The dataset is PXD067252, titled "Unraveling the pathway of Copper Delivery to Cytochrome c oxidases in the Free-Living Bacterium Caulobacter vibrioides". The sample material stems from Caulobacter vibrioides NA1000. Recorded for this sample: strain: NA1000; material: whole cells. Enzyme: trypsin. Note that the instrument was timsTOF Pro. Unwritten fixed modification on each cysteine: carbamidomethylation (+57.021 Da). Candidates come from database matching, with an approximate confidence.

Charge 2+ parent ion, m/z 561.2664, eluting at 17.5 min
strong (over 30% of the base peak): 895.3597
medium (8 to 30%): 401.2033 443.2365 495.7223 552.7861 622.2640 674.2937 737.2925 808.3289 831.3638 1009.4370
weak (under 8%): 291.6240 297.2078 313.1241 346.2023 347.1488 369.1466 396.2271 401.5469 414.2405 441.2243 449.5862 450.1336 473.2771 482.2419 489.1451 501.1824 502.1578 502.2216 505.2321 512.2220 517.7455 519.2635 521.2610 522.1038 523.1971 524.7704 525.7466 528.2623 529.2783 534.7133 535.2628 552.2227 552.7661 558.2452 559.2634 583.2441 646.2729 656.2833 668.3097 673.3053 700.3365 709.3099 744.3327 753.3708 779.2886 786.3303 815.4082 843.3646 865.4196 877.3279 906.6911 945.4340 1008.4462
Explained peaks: y6 2+ 369.1466, y4-CH4SO 443.2365, y9-H2O 2+ 495.7223, y5 622.2640, y6 737.2925, b7-H2O 744.3327, y7 808.3289, y8-CH4SO 831.3638, y8 895.3597, y9 1008.4462
What it could be: {"ILSADDM[Oxidation]QGR": "secure"}
Formula: C44H76N14O18S; Calculated monoisotopic mass: 1120.5183 Da; Mass error: -0.0 ppm; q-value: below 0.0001; Protein match: Aminopeptidase (CCNA_02588, A0A0H3CB14)